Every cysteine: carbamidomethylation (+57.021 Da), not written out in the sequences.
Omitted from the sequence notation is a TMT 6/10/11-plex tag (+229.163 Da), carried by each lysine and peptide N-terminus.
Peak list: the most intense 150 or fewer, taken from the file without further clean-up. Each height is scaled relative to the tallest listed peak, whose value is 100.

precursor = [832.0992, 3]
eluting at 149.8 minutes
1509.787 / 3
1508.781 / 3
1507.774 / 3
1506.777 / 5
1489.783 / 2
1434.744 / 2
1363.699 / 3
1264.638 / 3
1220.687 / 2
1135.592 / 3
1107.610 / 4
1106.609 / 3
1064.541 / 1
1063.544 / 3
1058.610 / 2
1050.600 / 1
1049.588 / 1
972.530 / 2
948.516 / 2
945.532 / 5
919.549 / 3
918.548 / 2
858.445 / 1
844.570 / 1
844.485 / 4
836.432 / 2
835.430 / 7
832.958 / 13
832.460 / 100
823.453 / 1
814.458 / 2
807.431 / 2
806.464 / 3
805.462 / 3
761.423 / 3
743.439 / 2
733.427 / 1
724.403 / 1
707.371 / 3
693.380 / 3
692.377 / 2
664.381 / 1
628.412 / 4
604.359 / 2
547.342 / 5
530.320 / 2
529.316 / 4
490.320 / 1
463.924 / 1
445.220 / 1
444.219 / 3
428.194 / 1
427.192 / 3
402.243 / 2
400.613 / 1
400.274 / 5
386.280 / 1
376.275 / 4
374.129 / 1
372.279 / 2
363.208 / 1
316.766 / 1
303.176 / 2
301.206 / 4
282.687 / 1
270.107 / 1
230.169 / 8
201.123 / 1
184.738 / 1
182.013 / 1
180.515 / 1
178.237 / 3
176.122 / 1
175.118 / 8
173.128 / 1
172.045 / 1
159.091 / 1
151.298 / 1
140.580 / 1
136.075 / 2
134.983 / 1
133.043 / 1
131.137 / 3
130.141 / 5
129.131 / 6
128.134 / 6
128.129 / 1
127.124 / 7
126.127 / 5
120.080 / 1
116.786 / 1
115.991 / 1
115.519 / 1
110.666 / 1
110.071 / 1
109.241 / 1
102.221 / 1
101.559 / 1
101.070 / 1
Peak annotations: 101.070 imm(Q), 120.080 imm(F), 126.127 reporter, 127.124 reporter, 128.129 reporter, 128.134 reporter, 129.131 reporter, 130.141 reporter, 131.137 reporter, 133.043 imm(C(cam)), 175.118 y1, 176.122 y1 13C, 230.169 whole tag, 303.176 y2, 372.279 a2, 374.129 internal DSGN, 400.274 b2, 402.243 y3, 547.342 b3, 628.412 y5, 707.371 b4, 743.439 y6, 807.431 a5, 835.430 b5, 836.432 b5 13C, 844.485 y7, 945.532 y8, 948.516 b6, 1058.610 y9, 1063.544 b7, 1064.541 b7 13C
Putative peptide: GIFCQIDSGNDLTTDLIVQR (0.99)
PTMs: only the fixed ones
Measured neutral mass: 2493.276 Da

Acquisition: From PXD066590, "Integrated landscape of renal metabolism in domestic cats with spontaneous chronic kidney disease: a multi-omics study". Species of origin: Felis catus. The sample: material: kidney cortex. Digestion protease: trypsin. Instrument of acquisition: Orbitrap Fusion Lumos.